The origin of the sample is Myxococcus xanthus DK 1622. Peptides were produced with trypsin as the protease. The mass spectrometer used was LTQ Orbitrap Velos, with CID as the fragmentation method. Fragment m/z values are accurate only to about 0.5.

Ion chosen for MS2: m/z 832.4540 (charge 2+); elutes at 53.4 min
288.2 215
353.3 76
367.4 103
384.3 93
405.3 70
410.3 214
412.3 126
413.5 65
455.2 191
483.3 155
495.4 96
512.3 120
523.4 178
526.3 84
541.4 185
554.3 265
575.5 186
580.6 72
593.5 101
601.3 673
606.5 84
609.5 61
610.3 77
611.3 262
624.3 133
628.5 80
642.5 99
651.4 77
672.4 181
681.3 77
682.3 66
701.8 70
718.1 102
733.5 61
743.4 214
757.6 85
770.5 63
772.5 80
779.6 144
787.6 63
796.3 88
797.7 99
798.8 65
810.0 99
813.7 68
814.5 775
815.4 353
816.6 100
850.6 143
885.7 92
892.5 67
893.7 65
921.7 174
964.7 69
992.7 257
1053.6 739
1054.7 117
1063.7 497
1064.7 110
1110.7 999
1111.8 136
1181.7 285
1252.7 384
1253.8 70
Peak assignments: 405.3 is y(3) +EEK; 601.3 is y(5) +PV; 672.4 is y(6) +A; 743.4 is y(7) +A; 814.5 is y(8) +A; 885.7 is y(9) +A; 1053.6 is y(11) +PA; 1110.7 is y(12) +G; 1181.7 is y(13) +A; 1252.7 is y(14) +A; 412.3 is b(5); 483.3 is b(6) +A; 554.3 is b(7) +A; 611.3 is b(8) +G; 779.6 is b(10) +PA; 850.6 is b(11) +A; 921.7 is b(12) +A; 992.7 is b(13) +A; 1063.7 is b(14) +A; 593.5 is b(8)-H2O; 384.3 is a(5); 455.2 is a(6); 526.3 is a(7); 964.7 is a(13); 815.4 is y(8) M+1; 1054.7 is y(11) M+1; 1064.7 is b(14) M+1; 1111.8 is y(12) M+1; 1253.8 is y(14) M+1
Interpretation: AAVAVAAGPAAAAAPVEEK, secure
Elemental formula: C73H122N20O24
Error: -0.4 ppm
Share of listed intensity explained: 69%
Backbone bonds with an ion: 10 of 18
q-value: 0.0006
Protein match: Large ribosomal subunit protein bL12 (rplL, Q1D7U4)
Measured neutral mass: 1662.893 Da
Peptide ends: one end was not made by the enzyme
Stretches of unproven order: A1-V5, P9-A10, P15-V16, E17-K19